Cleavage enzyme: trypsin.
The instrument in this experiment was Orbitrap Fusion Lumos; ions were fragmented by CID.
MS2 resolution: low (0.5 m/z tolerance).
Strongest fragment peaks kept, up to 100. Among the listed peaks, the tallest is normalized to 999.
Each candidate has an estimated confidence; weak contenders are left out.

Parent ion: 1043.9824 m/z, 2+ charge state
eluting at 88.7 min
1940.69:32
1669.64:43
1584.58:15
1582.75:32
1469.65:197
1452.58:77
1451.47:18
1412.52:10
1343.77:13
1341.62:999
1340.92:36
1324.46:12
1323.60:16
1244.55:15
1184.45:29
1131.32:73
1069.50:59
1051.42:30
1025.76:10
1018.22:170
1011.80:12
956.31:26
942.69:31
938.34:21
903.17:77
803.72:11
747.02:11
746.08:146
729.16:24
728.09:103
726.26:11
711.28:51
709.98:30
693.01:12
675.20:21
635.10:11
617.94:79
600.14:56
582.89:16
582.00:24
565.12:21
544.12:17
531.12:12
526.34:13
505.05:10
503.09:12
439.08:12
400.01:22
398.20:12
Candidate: SDSQSLQPLLDC(nem)GDNEIK 0.99
Elemental formula: C86H139N23O35S
Calculated monoisotopic mass: 2085.9525 Da
Mass error: -1.1 ppm
Intensity explained: 78%
Protein match: Pancreatic secretory granule membrane major glycoprotein GP2 (Gp2, Q9D733)
Position in protein: 212-229
Protein's organism: Mus musculus
Specificity: one end was not made by the enzyme
Annotated peaks:
b4-H2O: 400.01
y4: 503.09
b5: 505.05
y6: 675.20
b7-H2O: 728.09
b7: 746.08
b7 13C: 747.02
y7: 903.17
b9-H2O: 938.34
y16++: 942.69
b9: 956.31
y8: 1018.22
b10-H2O: 1051.42
b10: 1069.50
y9: 1131.32
b11: 1184.45
y11: 1341.62
b12: 1412.52
y12 or b13: 1469.65
y13: 1582.75
b14: 1584.58
y14: 1669.64
b17: 1940.69